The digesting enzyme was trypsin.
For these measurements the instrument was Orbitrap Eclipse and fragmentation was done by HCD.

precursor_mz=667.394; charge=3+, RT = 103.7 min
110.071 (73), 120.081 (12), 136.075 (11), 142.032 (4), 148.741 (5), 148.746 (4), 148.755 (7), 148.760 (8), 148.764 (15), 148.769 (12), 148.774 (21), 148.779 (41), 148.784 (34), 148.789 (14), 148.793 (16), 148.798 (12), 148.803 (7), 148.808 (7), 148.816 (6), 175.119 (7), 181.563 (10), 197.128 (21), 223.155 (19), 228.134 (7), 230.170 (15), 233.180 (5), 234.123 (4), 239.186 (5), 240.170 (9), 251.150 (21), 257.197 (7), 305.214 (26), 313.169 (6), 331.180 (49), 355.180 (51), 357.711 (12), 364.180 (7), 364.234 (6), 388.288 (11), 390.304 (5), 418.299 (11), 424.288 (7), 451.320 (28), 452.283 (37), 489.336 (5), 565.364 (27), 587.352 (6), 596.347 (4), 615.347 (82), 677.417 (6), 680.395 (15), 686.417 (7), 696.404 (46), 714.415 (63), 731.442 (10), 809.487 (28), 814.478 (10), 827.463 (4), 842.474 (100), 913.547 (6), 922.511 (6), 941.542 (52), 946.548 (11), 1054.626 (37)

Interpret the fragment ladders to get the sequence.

The 3+ precursor at m/z 667.394 corresponds to a neutral mass of 1999.160 Da.

Starting from water plus a proton (19.018), the y series reads from the C-terminus:
y1 451.320: +432.302 = K(+304.21)
y2 565.364: +114.044 = N
y3 696.404: +131.040 = M
y4 809.487: +113.083 = L/I
y5 946.548: +137.061 = H
From the final y ion to the full peptide (MH+): 1053.62 = a gap of unknown composition

b ions in order from the N-terminus, measured from a proton (1.007):
b1 452.283: +451.276 = F with the terminal +304.21
b2 615.347: +163.064 = Y
b3 714.415: +99.068 = V
b4 842.474: +128.059 = Q
b5 941.542: +99.068 = V
b6 1054.626: +113.084 = L/I

Answer: the peptide is (tmtpro)-FYVQVLHLMNK(tmtpro), with calculated mass 1999.157 Da. Note that the steps do not separate L from I.

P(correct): 99%
Labelled peaks:
  842.474 b4
  615.347 b2
  110.071 immonium H
  714.415 b3
  941.542 b5
  696.404 y3
  452.283 b1
  1054.626 b6
  809.487 y4
  451.320 y1
  565.364 y2
  305.214 tag ion
  251.150 int(LH)
  223.155 int(LH-CO)
  120.081 immonium F
  136.075 immonium Y
  946.548 y5
  814.478 a4
  228.134 int(VQ)
  424.288 a1
  686.417 a3
  913.547 a5
  587.352 a2
  364.234 int(LHL)
  596.347 b7^2+